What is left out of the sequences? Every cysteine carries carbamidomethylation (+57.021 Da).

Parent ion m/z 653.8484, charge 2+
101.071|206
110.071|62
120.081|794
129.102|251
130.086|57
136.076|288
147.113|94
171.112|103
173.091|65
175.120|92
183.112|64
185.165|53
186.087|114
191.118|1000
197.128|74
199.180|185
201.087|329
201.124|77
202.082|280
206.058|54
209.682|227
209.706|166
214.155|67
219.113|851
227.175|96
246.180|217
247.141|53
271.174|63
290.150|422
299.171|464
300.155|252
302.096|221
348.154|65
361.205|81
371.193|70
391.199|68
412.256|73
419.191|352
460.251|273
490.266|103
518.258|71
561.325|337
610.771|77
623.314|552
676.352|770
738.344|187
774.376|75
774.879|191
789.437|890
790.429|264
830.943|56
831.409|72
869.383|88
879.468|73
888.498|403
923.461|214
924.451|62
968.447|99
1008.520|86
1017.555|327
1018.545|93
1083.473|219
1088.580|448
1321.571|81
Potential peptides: {"AFAEVLN[Deamidated]SLDVK": "99%"}
Modified residues: deamidation on N7 | Precursor mass error: +0.5 ppm | Bonds covered: 9 of 11 | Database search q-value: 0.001 | Protein match: Large ribosomal subunit protein uL4 (rplD, A0A3Q8CC56) | Location: 138-149 | Organism: Liquorilactobacillus hordei | Neutral mass: 1305.682 Da
Peak annotations: 120.081 -> imm F; 129.102 -> y1-H2O; 130.086 -> y1-NH3; 147.113 -> y1; 173.091 -> int. AE-CO; 183.112 -> int. SL-H2O; 191.118 -> a2; 201.087 -> int. AE; 201.124 -> int. SL; 219.113 -> b2; 246.180 -> y2; 290.150 -> b3; 300.155 -> int. AEV; 348.154 -> int. FAE; 361.205 -> y3; 391.199 -> a4; 419.191 -> b4; 490.266 -> a5; 518.258 -> b5; 561.325 -> y5; 676.352 -> y6; 789.437 -> y7; 888.498 -> y8; 1017.555 -> y9; 1088.580 -> y10

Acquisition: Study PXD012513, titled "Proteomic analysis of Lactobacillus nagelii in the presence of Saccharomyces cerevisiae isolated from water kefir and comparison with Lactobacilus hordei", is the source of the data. Experimental condition: organism: Liquorilactobacillus hordei; strain: TMW 1.1822; material: whole culture cells; treatment: none (single culture); time: 10 hour; medium: water kefir medium. Protein cleavage by trypsin. Precursors were fragmented using HCD; instrument: Q Exactive HF.